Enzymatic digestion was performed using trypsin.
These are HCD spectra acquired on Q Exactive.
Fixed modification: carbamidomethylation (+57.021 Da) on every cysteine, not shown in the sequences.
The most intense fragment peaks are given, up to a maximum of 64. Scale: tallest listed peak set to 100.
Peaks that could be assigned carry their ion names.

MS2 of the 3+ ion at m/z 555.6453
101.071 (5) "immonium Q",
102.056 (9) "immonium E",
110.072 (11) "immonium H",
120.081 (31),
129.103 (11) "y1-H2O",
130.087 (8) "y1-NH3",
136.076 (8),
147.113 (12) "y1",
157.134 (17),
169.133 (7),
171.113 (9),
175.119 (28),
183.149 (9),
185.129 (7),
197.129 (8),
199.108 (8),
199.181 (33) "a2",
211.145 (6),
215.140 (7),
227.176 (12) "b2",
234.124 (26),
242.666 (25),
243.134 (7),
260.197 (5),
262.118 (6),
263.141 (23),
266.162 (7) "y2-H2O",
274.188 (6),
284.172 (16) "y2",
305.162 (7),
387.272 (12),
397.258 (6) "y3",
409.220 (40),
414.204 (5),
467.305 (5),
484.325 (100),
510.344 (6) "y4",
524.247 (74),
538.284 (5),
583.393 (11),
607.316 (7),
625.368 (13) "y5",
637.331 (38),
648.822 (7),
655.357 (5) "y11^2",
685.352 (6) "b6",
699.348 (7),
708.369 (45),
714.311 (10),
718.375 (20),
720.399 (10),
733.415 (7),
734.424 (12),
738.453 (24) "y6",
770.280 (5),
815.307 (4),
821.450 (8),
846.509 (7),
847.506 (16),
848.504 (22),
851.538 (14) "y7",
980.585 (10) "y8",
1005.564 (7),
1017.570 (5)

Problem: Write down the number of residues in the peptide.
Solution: 14 residues.

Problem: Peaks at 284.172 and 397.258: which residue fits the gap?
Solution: gap=113.086; residue=leucine or isoleucine (L/I); residue mass=113.084

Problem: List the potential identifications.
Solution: ILESNQEILDLIHK (almost certain, 99%)

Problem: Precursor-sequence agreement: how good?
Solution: From the calculated m/z, 555.6454, an error of -0.2 ppm follows.

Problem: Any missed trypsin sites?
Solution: The peptide contains none.

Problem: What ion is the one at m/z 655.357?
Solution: It is y11^2 at m/z 655.357: the last 11 residues (SNQEILDLIHK), charge 2+.